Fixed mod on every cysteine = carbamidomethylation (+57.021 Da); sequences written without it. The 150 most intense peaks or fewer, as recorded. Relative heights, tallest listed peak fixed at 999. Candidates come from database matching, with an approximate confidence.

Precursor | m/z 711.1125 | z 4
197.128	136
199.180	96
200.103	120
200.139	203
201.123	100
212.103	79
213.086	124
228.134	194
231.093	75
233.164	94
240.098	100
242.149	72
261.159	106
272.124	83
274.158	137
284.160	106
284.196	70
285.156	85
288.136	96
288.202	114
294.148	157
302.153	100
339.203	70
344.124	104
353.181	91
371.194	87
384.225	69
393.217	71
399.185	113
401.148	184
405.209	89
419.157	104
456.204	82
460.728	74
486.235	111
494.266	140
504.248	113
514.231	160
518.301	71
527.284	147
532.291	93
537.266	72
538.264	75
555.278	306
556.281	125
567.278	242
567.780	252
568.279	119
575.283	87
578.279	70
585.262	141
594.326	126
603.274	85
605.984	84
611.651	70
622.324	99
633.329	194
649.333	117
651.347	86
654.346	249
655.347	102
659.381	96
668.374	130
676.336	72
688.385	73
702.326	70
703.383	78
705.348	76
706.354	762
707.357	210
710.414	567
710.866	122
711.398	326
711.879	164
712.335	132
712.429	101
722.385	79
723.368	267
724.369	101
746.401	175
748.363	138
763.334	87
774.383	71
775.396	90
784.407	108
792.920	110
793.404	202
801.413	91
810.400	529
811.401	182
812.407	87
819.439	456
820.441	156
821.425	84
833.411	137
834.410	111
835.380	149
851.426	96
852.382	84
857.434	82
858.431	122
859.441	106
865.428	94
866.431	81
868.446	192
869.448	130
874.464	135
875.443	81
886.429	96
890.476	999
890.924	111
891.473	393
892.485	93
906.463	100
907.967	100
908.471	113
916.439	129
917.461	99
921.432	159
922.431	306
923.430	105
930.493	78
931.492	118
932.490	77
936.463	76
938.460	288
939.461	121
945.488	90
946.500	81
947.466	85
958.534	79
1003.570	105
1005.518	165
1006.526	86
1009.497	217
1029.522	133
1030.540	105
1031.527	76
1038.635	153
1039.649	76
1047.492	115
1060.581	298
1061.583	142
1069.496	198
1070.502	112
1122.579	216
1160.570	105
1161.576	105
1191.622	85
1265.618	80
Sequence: SPVDGVVFDLKPTATGFTAQSTQTVM[Oxidation]K, confident
Monoisotopic mass: 2840.4266 Da; Intensity explained: 25%; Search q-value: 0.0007; Precursor neutral mass: 2840.421 Da; Stretches of unproven order: S1-V3, K11-G16, F17-T18, M26-K27
Explained peaks:
m/z 294.148: y2
m/z 393.217: y3
m/z 494.266: y4
m/z 622.324: y5
m/z 723.368: y6
m/z 810.400: y7
m/z 938.460: y8
m/z 1009.497: y9
m/z 284.160: b3
m/z 399.185: b4
m/z 456.204: b5
m/z 555.278: b6
m/z 654.346: b7
m/z 801.413: b8
m/z 916.439: b9
m/z 1029.522: b10
m/z 792.920: b16^2+
m/z 353.181: y6-18^2+
m/z 746.401: y7-64
m/z 874.464: y8-64
m/z 921.432: y8-17
m/z 460.728: y8-18^2+
m/z 537.266: b6-18
m/z 784.407: b16-17^2+
m/z 907.967: b18-18^2+
m/z 371.194: a4
m/z 527.284: a6
m/z 272.124: int VDG
m/z 575.283: int PTATGF
m/z 556.281: b6 iso1
m/z 655.347: b7 iso1
m/z 724.369: y6 iso1
m/z 811.401: y7 iso1
m/z 812.407: y7 iso2
m/z 908.471: b18-18^2+ iso1
m/z 939.461: y8 iso1

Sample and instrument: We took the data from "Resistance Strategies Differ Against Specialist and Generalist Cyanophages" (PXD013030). Conditions of this sample: organism: Synechococcus; treatment: cyanophage infection. The peptides come from proteins digested with trypsin. Fragment spectra were generated by HCD and measured on Q Exactive.